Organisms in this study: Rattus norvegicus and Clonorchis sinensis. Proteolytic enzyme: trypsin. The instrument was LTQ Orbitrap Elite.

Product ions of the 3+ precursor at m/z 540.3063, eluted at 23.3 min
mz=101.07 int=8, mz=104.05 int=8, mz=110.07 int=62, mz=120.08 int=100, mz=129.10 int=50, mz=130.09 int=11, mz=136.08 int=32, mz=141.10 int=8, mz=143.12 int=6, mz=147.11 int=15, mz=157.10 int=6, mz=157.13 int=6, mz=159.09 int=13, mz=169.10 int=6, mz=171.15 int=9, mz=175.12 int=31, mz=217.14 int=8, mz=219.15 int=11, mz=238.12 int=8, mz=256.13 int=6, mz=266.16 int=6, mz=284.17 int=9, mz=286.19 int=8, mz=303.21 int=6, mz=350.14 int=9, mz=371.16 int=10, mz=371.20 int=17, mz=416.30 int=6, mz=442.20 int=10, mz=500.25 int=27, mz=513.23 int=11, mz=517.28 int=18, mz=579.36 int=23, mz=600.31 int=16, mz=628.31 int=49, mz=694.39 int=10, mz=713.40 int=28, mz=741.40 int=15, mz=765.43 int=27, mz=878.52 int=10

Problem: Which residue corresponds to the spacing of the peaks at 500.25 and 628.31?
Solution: The peaks are 128.06 apart, matching glutamine (Q) with residue mass 128.06.

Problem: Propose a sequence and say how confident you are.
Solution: RVDEQLIADYLKR
Certainty: near certain

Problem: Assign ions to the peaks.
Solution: 175.12 y1 +R | 303.21 y2 +K | 416.30 y3 +L | 579.36 y4 +Y | 694.39 y5 +D | 765.43 y6 +A | 371.20 b3 +RVD | 500.25 b4 +E | 628.31 b5 +Q | 741.40 b6 +L | 286.19 y2-17 | 120.08 b2-17^2+ | 600.31 a5 | 713.40 a6 | 350.14 internal-ADY | 101.07 Imm-Q | 136.08 Imm-Y